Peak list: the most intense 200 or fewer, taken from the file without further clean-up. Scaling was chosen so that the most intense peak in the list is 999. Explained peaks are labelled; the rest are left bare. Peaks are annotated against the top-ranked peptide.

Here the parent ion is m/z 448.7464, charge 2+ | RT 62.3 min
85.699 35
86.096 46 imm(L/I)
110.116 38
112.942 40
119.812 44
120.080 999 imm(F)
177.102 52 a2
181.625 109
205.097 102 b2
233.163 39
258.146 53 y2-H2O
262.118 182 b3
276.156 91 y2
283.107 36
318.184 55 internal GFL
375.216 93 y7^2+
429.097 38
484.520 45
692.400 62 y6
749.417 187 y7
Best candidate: FGGFLVEK (0.99)
Mods: none
Calculated monoisotopic mass: 895.4804 Da
Cleavages seen: 4 of 7
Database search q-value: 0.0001

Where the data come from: Organism(s): Arabidopsis thaliana. Immunoprecipitation of tagged DCS proteins, on-bead Lys-C/trypsin digestion, StageTip cleanup; Easy-nLC 1200 with a 35 cm C18 column, 75 min gradient; Orbitrap Eclipse DDA with HCD fragmentation and ion-trap MS2. Enzymatic digestion was performed using trypsin. Fragmentation = HCD.